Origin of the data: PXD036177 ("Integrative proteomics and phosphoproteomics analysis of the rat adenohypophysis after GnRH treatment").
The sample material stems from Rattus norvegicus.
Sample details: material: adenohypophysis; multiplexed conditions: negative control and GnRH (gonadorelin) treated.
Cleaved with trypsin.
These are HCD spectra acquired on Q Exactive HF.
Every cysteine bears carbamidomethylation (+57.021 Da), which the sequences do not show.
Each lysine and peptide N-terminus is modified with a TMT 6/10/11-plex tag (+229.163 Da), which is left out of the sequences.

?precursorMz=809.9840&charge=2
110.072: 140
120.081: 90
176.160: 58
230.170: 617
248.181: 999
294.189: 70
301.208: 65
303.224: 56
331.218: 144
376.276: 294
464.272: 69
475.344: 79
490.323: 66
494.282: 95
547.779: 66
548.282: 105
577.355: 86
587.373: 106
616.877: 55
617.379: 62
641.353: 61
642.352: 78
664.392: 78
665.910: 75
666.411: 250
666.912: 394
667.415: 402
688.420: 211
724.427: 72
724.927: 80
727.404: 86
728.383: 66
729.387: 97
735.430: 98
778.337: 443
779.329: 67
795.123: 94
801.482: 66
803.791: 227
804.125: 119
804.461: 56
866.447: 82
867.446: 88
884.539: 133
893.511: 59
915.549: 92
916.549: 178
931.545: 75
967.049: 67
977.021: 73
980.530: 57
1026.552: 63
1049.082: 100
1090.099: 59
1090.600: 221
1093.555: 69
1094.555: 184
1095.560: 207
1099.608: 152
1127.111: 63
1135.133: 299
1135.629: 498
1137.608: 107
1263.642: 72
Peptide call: AYLSAPVPNTK
How sure: highly likely
Lower-ranked matches: none in contention
Chemical formula: C69[13C]8H125N15[15N]2O20; Bonds covered: 7 of 10; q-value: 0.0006; Observed mass: 1617.953 Da
Matched peaks:
110.072: 140 [?]
120.081: 90 [?]
176.160: 58 [?]
230.170: 617 [intact tag]
248.181: 999 [?]
294.189: 70 [?]
301.208: 65 [b(1)]
303.224: 56 [?]
331.218: 144 [?]
376.276: 294 [y(1)]
464.272: 69 [b(2)]
475.344: 79 [?]
490.323: 66 [?]
494.282: 95 [?]
547.779: 66 [?]
548.282: 105 [?]
577.355: 86 [b(3)]
587.373: 106 [?]
616.877: 55 [?]
617.379: 62 [?]
641.353: 61 [?]
642.352: 78 [?]
664.392: 78 [b(4)]
665.910: 75 [?]
666.411: 250 [?]
666.912: 394 [?]
667.415: 402 [?]
688.420: 211 [y(4)]
724.427: 72 [?]
724.927: 80 [?]
727.404: 86 [?]
728.383: 66 [?]
729.387: 97 [?]
735.430: 98 [b(5)]
778.337: 443 [?]
779.329: 67 [?]
795.123: 94 [?]
801.482: 66 [?]
803.791: 227 [?]
804.125: 119 [?]
804.461: 56 [?]
866.447: 82 [?]
867.446: 88 [?]
884.539: 133 [y(6)]
893.511: 59 [?]
915.549: 92 [?]
916.549: 178 [?]
931.545: 75 [b(7)]
967.049: 67 [?]
977.021: 73 [?]
980.530: 57 [?]
1026.552: 63 [?]
1049.082: 100 [?]
1090.099: 59 [?]
1090.600: 221 [?]
1093.555: 69 [?]
1094.555: 184 [?]
1095.560: 207 [?]
1099.608: 152 [?]
1127.111: 63 [?]
1135.133: 299 [?]
1135.629: 498 [?]
1137.608: 107 [?]
1263.642: 72 [?]